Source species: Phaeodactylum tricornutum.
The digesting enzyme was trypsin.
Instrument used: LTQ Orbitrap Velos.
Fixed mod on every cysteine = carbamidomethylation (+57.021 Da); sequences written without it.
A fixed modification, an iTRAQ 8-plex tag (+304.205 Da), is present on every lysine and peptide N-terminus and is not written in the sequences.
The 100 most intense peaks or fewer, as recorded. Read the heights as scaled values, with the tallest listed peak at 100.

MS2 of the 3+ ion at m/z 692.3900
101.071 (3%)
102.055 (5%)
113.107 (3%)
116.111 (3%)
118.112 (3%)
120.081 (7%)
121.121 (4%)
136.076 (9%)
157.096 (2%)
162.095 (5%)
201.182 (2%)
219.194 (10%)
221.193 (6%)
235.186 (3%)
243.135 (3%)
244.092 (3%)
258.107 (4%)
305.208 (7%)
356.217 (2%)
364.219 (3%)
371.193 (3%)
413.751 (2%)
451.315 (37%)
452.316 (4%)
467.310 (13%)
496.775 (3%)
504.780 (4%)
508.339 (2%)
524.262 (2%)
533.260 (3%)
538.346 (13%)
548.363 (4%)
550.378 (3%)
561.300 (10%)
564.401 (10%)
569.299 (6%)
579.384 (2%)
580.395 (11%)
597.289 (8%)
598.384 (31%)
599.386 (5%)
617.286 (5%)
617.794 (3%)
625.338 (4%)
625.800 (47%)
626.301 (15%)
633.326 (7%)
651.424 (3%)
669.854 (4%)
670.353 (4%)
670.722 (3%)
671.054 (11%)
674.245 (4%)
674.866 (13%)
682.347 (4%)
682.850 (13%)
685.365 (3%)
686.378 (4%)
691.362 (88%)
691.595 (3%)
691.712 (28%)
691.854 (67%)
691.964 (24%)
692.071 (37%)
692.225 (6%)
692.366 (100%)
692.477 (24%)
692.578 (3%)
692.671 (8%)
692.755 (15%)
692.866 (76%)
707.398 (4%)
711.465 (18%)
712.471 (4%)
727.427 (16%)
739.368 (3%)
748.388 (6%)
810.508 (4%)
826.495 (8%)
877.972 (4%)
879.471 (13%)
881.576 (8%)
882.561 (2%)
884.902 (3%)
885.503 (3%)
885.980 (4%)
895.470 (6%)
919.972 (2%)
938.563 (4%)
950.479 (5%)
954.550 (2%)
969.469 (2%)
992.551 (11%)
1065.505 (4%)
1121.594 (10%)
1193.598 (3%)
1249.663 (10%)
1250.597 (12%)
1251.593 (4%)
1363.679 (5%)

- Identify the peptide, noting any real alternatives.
  GLTSSELEQVM(diox)LK, strong

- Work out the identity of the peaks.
  101.07 [immonium Q], 102.06 [immonium E], 113.11 [reporter], 116.11 [reporter], 118.11 [reporter], 121.12 [reporter], 364.22 [y3(2+)], 371.19 [internal LEQ], 413.75 [y4(2+)], 451.32 [y1], 452.32 [y1 iso1], 548.36 [a3], 564.40 [y2], 686.38 [prec-18(3+)], 727.43 [y3], 826.50 [y4], 879.47 [b6], 954.55 [y5], 992.55 [b7], 1121.59 [b8], 1249.66 [b9]

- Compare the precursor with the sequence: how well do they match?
  Since the calculated m/z is 692.3887, the error works out to +1.9 ppm.